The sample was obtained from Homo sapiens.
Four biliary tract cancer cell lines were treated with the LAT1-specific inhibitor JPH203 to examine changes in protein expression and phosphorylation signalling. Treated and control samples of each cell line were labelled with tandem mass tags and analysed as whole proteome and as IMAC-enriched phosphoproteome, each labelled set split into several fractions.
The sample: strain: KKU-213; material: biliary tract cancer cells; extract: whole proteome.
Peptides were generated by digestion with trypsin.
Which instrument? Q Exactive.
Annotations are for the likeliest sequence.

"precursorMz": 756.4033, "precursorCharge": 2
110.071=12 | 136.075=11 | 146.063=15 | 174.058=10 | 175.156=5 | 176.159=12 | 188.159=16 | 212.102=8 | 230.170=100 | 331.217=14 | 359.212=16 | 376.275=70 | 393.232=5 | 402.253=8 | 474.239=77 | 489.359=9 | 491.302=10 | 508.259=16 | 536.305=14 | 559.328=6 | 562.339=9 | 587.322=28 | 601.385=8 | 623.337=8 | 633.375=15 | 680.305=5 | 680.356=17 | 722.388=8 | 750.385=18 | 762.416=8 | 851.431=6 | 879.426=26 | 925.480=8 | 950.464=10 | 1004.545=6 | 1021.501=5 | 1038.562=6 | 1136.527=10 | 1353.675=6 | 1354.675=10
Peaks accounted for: 376.275 y1+, 491.302 y2+, 562.339 y3+, 633.375 y4+, 762.416 y5+, 925.480 y6+, 1038.562 y7+, 359.212 b1+, 474.239 b2+, 587.322 b3+, 750.385 b4+, 879.426 b5+, 950.464 b6+, 1021.501 b7+, 1136.527 b8+, 331.217 a1+, 559.328 a3+, 722.388 a4+, 851.431 a5+, 136.075 immonium Y, 230.170 intact tag
Ranked matches:
#1 (tmt)-EDLYEAADK(tmt) (high, 99%)
Modifications: a TMT 6/10/11-plex tag on the N-terminus and a TMT 6/10/11-plex tag on K9
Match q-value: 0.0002
Source protein: Prostaglandin E synthase 2 (PTGES2, Q9H7Z7)
Protein positions: 305-313
Neutral mass: 1510.792 Da
Stretches of unproven order: none